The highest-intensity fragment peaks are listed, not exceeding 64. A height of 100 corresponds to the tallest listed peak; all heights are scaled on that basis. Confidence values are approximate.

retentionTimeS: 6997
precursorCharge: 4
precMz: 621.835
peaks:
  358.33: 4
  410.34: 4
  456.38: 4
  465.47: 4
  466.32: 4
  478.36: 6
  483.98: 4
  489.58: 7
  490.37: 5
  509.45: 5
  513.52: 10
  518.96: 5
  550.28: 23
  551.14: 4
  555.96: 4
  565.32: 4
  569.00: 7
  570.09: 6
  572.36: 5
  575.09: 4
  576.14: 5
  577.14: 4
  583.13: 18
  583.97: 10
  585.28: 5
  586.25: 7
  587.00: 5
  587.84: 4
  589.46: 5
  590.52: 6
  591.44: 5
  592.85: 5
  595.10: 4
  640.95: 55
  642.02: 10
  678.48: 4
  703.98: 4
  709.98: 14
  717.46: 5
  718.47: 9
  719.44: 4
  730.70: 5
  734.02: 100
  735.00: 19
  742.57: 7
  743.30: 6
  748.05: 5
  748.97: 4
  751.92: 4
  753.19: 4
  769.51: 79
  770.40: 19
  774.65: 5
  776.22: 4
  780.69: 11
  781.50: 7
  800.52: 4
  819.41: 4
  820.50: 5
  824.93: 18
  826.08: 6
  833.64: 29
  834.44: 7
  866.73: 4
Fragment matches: y4 (589.46), y9++ (640.95), y10++ +W (734.02), y11++ +A (769.51), y11+++ (513.52), y12++ +Q (833.64), y16+++ (709.98), b7 (718.47), b8 +T (819.41), b7 13C (719.44)
Peptide matches:
- SGNVK[+4.0251]DLTQAWDLYYHVFR[+6.0201]R[+6.0201] (secure, 99%)
Explained intensity: 47%; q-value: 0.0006; Source protein: Serine/threonine-protein kinase mTOR (MTOR, P42345); Precursor neutral mass: 2483.311 Da

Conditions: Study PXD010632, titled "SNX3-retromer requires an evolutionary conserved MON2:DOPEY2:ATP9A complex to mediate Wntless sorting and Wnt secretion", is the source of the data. Sample origin: Homo sapiens. The sample: strain: RPE-1; material: cell lysate; extract: GFP nanotrap immunoprecipitation; silac channels: GFP (light), GFP-SNX3 (medium), GFP-SNX12 (heavy). Proteolytic enzyme: trypsin. For these measurements the instrument was LTQ Orbitrap Velos and fragmentation was done by CID. Fragment m/z values are accurate only to about 0.5.